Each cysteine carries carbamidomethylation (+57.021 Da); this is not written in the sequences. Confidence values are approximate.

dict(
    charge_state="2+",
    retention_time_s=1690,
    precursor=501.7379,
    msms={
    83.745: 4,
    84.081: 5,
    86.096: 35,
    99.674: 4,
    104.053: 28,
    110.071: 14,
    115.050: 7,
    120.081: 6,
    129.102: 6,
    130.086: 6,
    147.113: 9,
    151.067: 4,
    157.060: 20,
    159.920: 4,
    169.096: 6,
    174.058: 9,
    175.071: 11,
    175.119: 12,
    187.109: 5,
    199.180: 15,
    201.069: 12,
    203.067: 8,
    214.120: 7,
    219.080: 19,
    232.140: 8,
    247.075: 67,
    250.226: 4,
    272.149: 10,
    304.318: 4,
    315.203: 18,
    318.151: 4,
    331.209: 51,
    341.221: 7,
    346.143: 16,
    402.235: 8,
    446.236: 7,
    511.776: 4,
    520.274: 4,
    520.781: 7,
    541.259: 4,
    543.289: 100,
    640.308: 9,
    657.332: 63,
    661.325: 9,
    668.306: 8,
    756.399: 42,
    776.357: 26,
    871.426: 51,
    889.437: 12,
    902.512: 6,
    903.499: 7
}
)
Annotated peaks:
543.289,y_5
247.075,b_2
657.332,y_6
331.209,y_3
871.426,y_8
756.399,y_7
104.053,immonium M
219.080,a_2
346.143,b_3
175.119,y_1
272.149,y_5++
640.308,y_6-NH3
214.120,int. VN
446.236,y_4
318.151,a_3
Peptide matches:
  MDVNPDGVR (99%)
Modified residues: none; Monoisotopic mass: 1001.4600 Da; Explained intensity: 60%; Backbone bonds with an ion: 7 of 8; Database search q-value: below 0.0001; Protein: Glucose-6-phosphate 1-dehydrogenase (TGME49_294200, A0A125YWK7); Taxon: Toxoplasma gondii; Precursor neutral mass: 1001.461 Da; Residues whose order the peaks leave open: G7-V8

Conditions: The origin of the sample is Toxoplasma gondii ME49. Sample conditions: strain: ME49; extract: in-gel tryptic digest. The proteins underwent trypsin digestion. Measured on Orbitrap Eclipse.